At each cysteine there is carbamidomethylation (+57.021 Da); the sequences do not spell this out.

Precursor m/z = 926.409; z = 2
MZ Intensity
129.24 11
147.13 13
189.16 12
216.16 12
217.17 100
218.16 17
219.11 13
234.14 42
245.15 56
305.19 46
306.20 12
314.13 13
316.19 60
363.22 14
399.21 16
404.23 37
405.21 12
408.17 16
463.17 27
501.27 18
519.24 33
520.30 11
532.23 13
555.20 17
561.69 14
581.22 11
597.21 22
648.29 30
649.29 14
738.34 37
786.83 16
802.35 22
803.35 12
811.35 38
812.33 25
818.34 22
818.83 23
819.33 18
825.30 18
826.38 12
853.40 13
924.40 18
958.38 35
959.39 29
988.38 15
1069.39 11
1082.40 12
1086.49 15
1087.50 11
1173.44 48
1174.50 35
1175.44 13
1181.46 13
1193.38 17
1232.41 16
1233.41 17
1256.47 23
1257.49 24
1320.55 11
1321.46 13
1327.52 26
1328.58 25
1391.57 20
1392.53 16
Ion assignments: y1 at 147.13 | y2 at 234.14 | y3 at 305.19 | y4 at 404.23 | y5 at 519.24 | y6 at 648.29 | y7 at 811.35 | y8 at 958.38 | y9 at 1086.49 | y10 at 1173.44 | y11 at 1320.55 | y12 at 1391.57 | y14++ at 818.34 | b2 at 217.17 | b3 at 314.13 | b5 at 532.23 | y2-H2O at 216.16 | y5-H2O at 501.27 | a2 at 189.16 | a7 at 738.34 | y4 isotope at 405.21 | y5 isotope at 520.30 | y6 isotope at 649.29 | y7 isotope at 812.33 | y9 isotope at 1087.50 | y10 isotope at 1174.50 | y12 isotope at 1392.53
Assignment: SEPFAM[Oxidation]SQFYEDVASK
P(correct): 0.99
Mods: oxidation on M6
Theoretical neutral mass: 1850.8033 Da
Protein: Uncharacterized protein (Tery_4593, Q10W05)
Stretches of unproven order: S1-E2

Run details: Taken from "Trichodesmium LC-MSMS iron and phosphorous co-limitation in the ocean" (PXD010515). The analysed material came from Trichodesmium erythraeum IMS101. The enzyme used for digestion was trypsin. MS instrument: Orbitrap Fusion. Expect fragment mass errors of up to 0.5 m/z.